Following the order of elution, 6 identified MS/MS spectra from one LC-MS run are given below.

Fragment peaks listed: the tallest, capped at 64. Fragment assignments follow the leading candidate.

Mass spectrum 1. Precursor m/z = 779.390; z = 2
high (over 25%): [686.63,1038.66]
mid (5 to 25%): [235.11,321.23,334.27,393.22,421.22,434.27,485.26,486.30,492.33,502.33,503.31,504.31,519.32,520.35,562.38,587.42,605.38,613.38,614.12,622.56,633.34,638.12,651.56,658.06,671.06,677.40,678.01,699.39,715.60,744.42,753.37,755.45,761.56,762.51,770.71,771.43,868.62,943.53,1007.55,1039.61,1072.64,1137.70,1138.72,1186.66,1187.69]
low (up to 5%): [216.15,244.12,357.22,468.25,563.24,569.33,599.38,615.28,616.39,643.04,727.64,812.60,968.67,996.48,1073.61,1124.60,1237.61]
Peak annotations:
244.12,b_2
321.23,y_3
434.27,y_4
468.25,b_4-H2O
486.30,b_4
562.38,y_5
563.24,y_5 iso1
587.42,a_5
615.28,b_5
658.06,y_11²⁺
699.39,y_6
770.71,precursor-H2O²⁺
812.60,y_7
943.53,y_8
996.48,b_8
1072.64,y_9
1073.61,y_9 iso1
1124.60,b_9
1186.66,y_10
1187.69,y_10 iso1
1237.61,b_10
Proposed sequence: NEKNEMLHQISSK - 99%

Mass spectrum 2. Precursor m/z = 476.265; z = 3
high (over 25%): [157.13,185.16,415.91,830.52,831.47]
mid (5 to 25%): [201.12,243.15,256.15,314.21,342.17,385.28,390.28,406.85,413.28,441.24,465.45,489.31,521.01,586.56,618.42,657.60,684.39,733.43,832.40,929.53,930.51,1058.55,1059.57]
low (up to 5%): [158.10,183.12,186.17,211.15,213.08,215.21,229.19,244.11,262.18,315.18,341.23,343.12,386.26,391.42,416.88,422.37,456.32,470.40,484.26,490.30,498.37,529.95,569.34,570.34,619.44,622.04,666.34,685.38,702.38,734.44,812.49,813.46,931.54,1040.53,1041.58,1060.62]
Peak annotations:
157.13,a_2
185.16,b_2
256.15,b_3
262.18,y_2
390.28,y_3
391.42,y_3 iso1
415.91,y_7²⁺
465.45,y_8²⁺
489.31,y_4
490.30,y_4 iso1
498.37,b_5
529.95,y_9²⁺
586.56,y_10²⁺
618.42,y_5
619.44,y_5 iso1
622.04,y_11²⁺
657.60,y_12²⁺
733.43,y_6
734.44,y_6 iso1
812.49,y_7-H2O
830.52,y_7
831.47,y_7 iso1
929.53,y_8
930.51,y_8 iso1
1040.53,y_9-H2O
1058.55,y_9
1059.57,y_9 iso1
Proposed sequence: LAALEVPDEVKDK - 99%

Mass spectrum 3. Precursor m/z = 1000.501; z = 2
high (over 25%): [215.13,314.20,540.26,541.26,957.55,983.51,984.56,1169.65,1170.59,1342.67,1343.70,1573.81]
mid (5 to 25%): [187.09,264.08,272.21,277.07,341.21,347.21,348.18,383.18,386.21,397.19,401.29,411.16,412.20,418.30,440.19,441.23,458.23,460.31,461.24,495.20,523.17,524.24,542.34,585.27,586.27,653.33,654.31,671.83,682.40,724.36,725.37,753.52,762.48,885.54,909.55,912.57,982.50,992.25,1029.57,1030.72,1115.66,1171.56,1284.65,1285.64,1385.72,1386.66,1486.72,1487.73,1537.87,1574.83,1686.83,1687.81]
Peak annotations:
187.09,a_2
215.13,b_2
314.20,b_3
401.29,y_4-NH3
418.30,y_4
585.27,y_10²⁺
762.48,y_7
909.55,y_8
1169.65,y_10
1170.59,y_10 iso1
1284.65,y_11
1285.64,y_11 iso1
1385.72,y_12
1386.66,y_12 iso1
1486.72,y_13
1487.73,y_13 iso1
1573.81,y_14
1574.83,y_14 iso1
1686.83,y_15
1687.81,y_15 iso1
Proposed sequence: TLVLSTTDPYFTQDGVSR - 99%

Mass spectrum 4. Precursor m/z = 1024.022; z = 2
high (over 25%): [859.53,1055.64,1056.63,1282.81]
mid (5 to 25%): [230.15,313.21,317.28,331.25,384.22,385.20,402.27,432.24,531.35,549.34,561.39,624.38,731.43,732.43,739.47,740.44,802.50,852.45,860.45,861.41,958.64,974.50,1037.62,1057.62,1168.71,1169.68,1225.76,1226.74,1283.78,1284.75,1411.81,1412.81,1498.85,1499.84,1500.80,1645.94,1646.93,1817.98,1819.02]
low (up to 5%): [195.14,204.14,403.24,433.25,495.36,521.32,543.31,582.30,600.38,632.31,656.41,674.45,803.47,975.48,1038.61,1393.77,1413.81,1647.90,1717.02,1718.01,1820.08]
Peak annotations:
204.14,y_2
230.15,b_2
313.21,b_3-H2O
317.28,y_3
331.25,b_3
384.22,b_4-H2O
402.27,b_4
403.24,b_4 iso1
432.24,y_4
433.25,y_4 iso1
521.32,a_5
531.35,b_5-H2O
543.31,y_5-H2O
549.34,b_5
561.39,y_5
656.41,y_6-H2O
674.45,y_6
731.43,y_7
732.43,y_7 iso1
802.50,y_8
803.47,y_8 iso1
859.53,y_9
860.45,y_9 iso1
958.64,y_10
974.50,b_10-H2O
1037.62,y_11-H2O
1055.64,y_11
1056.63,y_11 iso1
1168.71,y_12
1169.68,y_12 iso1
1225.76,y_13
1226.74,y_13 iso1
1282.81,y_14
1283.78,y_14 iso1
1393.77,y_15-H2O
1411.81,y_15
1412.81,y_15 iso1
1498.85,y_16
1499.84,y_16 iso1
1645.94,y_17
1646.93,y_17 iso1
1717.02,y_18
1718.01,y_18 iso1
1817.98,y_19
1819.02,y_19 iso1
Proposed sequence: TQTAFSEGGLPVGAGLEDLGK - 99%

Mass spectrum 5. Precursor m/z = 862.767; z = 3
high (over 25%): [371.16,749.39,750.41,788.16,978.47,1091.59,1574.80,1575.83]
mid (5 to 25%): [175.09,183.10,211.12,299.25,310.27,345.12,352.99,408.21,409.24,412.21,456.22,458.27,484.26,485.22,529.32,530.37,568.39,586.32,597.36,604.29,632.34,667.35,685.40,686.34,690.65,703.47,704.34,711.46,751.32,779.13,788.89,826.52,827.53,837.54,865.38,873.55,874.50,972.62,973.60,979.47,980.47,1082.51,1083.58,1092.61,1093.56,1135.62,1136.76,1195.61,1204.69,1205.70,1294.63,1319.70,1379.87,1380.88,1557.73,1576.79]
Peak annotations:
409.24,y_3
458.27,b_5-H2O
529.32,b_6-H2O
586.32,b_7-H2O
604.29,b_7
685.40,b_8-H2O
703.47,b_8
704.34,b_8 iso1
749.39,y_6
750.41,y_6 iso1
779.13,y_14-H2O²⁺
788.16,y_14²⁺
837.54,y_15²⁺
978.47,y_8
979.47,y_8 iso1
1082.51,y_21-H2O²⁺
1091.59,y_9
1092.61,y_9 iso1
1204.69,y_10
1205.70,y_10 iso1
1319.70,y_11
1557.73,y_14-NH3
1574.80,y_14
1575.83,y_14 iso1
Proposed sequence: TTMAAAGVPIVPGTDIINDPNEAYR - 90%

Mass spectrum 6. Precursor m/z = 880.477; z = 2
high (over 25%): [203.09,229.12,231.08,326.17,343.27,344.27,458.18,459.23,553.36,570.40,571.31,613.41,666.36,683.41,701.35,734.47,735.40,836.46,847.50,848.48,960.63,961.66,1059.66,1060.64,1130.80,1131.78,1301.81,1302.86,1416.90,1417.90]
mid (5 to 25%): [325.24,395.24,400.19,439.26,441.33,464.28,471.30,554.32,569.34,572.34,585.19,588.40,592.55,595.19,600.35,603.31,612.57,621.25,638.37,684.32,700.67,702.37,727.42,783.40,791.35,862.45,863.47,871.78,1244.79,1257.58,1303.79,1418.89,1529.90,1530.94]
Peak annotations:
203.09,a_2
231.08,b_2
325.24,y_3-H2O
326.17,b_3-H2O or y_3-NH3
343.27,y_3
441.33,y_4-NH3 or b_4-H2O
458.18,y_4
459.23,b_4
553.36,y_5-H2O
613.41,b_6-NH3
683.41,b_7-H2O
701.35,b_7
734.47,y_6
735.40,y_6 iso1
783.40,b_8-NH3
847.50,y_7
848.48,y_7 iso1
871.78,precursor-H2O²⁺
960.63,y_8
961.66,y_8 iso1
1059.66,y_9
1060.64,y_9 iso1
1130.80,y_10
1131.78,y_10 iso1
1244.79,y_11
1301.81,y_12
1302.86,b_12
1303.79,b_12 iso1
1416.90,y_13
1417.90,y_13 iso1
1529.90,y_14
1530.94,y_14 iso1
Proposed sequence: TELDGNAVLIYLDPVK - 99%

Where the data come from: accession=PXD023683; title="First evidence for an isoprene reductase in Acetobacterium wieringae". Sample conditions: organism: enrichment culture (Acetobacterium wieringae and Comamonas sp.); material: cells; medium: H2/bicarbonate minimal medium; treatment: no isoprene; time: 10 days. Digestion: trypsin. Which instrument and fragmentation? Orbitrap Fusion Lumos and HCD. Expect fragment mass errors of up to 0.5 m/z.